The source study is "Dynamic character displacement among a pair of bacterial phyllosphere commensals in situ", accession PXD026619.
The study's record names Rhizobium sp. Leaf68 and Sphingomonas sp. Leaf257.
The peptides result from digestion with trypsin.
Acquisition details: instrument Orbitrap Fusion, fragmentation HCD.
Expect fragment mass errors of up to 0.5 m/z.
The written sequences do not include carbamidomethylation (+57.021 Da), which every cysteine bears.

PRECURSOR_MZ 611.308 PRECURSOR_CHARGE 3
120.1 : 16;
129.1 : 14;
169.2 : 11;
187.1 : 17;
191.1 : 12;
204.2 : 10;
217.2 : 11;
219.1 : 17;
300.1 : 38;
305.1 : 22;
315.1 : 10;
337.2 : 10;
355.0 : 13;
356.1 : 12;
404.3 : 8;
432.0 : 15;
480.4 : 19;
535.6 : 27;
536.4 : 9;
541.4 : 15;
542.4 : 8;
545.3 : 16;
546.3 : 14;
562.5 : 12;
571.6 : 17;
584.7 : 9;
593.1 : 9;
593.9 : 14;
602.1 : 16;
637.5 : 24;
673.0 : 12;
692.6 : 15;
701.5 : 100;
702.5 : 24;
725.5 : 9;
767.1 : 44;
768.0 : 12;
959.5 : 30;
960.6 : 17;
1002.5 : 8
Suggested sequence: ADLMGAADQPHAIHVTGK (very high)
PTMs: none
Molecular formula: C78H126N24O25S
Monoisotopic mass: 1830.9047 Da
Share of listed intensity explained: 57%
Precursor neutral mass: 1830.902 Da
Peak identities:
ion	m/z
y14²⁺	701.5
y15²⁺	767.1
b3	300.1
y9	959.5
y12²⁺ or b13-H2O²⁺	637.5
y3	305.1
y9²⁺	480.4
y9 isotope	960.6
b2	187.1
b11-H2O²⁺	545.3
y11²⁺	602.1
y5	541.4
y1-H2O	129.1
y13²⁺	673.0
y2	204.2
y7	725.5
y4	404.3